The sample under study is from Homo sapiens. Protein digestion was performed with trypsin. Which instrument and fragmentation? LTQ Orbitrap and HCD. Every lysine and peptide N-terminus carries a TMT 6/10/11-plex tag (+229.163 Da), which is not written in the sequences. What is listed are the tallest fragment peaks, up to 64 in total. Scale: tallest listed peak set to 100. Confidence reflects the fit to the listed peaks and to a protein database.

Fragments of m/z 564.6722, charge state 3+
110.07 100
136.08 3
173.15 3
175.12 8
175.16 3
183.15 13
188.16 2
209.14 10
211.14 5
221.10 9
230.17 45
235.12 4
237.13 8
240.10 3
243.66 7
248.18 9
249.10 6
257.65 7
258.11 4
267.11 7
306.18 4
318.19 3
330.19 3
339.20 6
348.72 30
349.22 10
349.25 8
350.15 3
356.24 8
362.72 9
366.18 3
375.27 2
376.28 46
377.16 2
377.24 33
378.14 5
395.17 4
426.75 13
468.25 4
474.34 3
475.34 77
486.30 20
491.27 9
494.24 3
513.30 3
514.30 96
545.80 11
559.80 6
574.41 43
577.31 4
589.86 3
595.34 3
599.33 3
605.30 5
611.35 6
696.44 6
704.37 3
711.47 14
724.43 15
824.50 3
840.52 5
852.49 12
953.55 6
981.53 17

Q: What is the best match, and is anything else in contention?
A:
1. FHPLQEHVVK (confident)

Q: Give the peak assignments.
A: 110.07 is H immonium | 183.15 is int(PL-CO) | 209.14 is int(HV-CO) | 211.14 is int(PL) | 230.17 is cleaved tag | 235.12 is int(HP) | 237.13 is int(HV) | 240.10 is int(QE-H2O) | 249.10 is int(EH-H2O) | 257.65 is b2^2+ | 258.11 is int(QE) | 267.11 is int(EH) | 306.18 is b3^2+ | 339.20 is int(PLQ) | 356.24 is y4^2+ | 362.72 is b4^2+ | 366.18 is int(EHV) | 376.28 is y1 | 377.16 is int(QEH-H2O) | 377.24 is b1 | 395.17 is int(QEH) | 426.75 is b5^2+ | 468.25 is int(PLQE) | 475.34 is y2 | 486.30 is a2 | 491.27 is b6^2+ | 494.24 is int(QEHV) | 514.30 is b2 | 559.80 is b7^2+ | 574.41 is y3 | 589.86 is y8^2+ | 605.30 is int(PLQEH) | 611.35 is b3 | 696.44 is a4 | 704.37 is int(PLQEHV) | 711.47 is y4 | 724.43 is b4 | 824.50 is a5 | 840.52 is y5 | 852.49 is b5 | 953.55 is a6 | 981.53 is b6

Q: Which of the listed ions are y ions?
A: y1, y2, y3, y4, y5 and y8.